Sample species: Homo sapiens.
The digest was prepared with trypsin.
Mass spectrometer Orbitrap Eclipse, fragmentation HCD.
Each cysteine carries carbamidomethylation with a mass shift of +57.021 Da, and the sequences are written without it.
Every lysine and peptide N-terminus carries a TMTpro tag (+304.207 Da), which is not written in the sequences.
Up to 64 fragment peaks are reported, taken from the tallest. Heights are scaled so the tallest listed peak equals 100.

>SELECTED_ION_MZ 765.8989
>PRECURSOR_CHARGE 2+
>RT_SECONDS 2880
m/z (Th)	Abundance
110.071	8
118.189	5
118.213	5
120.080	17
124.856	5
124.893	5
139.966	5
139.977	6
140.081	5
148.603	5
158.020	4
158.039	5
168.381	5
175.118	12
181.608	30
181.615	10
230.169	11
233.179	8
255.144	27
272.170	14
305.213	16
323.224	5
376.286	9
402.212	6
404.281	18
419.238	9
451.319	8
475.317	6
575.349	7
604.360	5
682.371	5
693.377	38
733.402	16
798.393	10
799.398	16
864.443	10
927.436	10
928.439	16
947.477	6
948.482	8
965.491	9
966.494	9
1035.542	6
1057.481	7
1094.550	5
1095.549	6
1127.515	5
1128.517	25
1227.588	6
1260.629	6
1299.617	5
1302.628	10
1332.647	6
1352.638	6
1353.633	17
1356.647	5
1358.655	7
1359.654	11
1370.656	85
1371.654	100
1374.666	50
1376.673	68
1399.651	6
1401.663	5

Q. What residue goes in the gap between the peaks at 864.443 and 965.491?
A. Gap 101.048: threonine (T), residue mass 101.048.

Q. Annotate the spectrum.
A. 175.118 -> y1 +R; 272.170 -> y2 +P; 419.238 -> y3 +F; 798.393 -> y6 +MTF; 927.436 -> y7 +E; 1127.515 -> y9 +AE; 404.281 -> b1 +V; 475.317 -> b2 +A; 604.360 -> b3 +E; 733.402 -> b4 +E; 864.443 -> b5 +M; 965.491 -> b6 +T; 255.144 -> y2-NH3; 402.212 -> y3-NH3; 947.477 -> b6-H2O; 1094.550 -> b7-H2O; 376.286 -> a1; 120.080 -> Imm-F; 305.213 -> tag ion; 966.494 -> b6 M+1; 1095.549 -> b7-H2O M+1

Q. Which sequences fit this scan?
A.
#1 VAEEMTFFPR (confidence 0.99)

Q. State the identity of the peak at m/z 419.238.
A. mz=419.238; ion=y3; description=the last 3 residues (FPR), charge 1+

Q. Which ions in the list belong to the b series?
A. b1, b2, b3, b4, b5 and b6.